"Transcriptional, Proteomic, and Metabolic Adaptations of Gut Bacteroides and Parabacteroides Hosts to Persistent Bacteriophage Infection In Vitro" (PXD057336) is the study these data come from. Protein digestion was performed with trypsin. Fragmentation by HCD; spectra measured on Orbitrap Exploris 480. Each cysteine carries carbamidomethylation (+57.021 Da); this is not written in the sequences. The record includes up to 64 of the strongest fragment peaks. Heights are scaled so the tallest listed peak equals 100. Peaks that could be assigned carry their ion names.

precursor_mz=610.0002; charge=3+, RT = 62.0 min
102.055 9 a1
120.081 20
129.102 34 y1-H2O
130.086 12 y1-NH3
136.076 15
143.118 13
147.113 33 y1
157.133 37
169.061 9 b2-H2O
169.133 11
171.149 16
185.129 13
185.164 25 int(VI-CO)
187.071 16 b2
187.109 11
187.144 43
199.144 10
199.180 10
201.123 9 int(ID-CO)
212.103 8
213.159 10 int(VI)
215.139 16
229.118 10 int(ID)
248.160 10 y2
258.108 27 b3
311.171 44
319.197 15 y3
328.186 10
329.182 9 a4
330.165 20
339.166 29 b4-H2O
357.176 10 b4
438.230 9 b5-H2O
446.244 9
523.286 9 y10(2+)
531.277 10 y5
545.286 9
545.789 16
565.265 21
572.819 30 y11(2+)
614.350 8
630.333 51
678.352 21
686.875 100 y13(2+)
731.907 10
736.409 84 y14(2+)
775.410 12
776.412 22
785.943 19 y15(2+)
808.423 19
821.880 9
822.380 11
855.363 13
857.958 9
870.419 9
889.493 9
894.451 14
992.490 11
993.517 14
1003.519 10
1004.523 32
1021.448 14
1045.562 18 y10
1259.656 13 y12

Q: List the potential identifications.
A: EGAVVIDVGTTRVPDATK - 99%
Another precursor seems to contribute: VVEHECTPSILGM(ox)VDK, charge 3, m/z 610.63; its peaks: b2 199.144, b3 328.186, y5 565.265, y6 678.352, b7 855.363